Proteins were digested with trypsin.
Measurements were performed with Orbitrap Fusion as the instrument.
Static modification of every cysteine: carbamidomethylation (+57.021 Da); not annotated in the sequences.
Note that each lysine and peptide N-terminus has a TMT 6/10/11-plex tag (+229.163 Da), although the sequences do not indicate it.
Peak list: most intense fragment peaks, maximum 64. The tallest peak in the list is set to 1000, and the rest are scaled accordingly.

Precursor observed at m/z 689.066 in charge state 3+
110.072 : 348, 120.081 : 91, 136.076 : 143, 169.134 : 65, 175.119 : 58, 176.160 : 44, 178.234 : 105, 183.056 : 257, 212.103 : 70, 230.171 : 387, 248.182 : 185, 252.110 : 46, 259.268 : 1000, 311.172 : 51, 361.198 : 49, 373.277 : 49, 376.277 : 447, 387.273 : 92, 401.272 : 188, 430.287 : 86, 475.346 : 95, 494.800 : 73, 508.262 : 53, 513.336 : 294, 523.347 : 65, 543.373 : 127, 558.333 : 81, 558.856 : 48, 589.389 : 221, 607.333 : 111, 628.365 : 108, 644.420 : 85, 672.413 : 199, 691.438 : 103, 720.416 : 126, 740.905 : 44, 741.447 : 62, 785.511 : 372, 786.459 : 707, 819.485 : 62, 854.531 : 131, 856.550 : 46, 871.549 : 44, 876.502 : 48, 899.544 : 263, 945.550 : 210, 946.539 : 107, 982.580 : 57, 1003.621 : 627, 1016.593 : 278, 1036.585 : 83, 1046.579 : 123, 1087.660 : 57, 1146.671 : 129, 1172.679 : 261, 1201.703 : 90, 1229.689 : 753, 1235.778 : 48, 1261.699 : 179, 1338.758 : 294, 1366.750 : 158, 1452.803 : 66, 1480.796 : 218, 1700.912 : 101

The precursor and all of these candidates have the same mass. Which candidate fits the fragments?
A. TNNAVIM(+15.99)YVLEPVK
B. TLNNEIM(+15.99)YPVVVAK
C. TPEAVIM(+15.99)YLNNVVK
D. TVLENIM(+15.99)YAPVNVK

Choose D, TVLENIM(+15.99)YAPVNVK. A count of matched b and y ions gives 2 for A, 1 for B, 3 for C and 11 for D.

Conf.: very strong, 99%
Assignments: 136.076 [imm(Y)] | 230.171 [intact tag] | 311.172 [internal PVN] | 376.277 [y1] | 430.287 [b2] | 475.346 [y2] | 543.373 [b3] | 589.389 [y3] | 644.420 [a4] | 672.413 [b4] | 785.511 [y5] | 786.459 [b5] | 856.550 [y6] | 871.549 [a6] | 899.544 [b6] | 982.580 [b7-CH4SO] | 1046.579 [b7]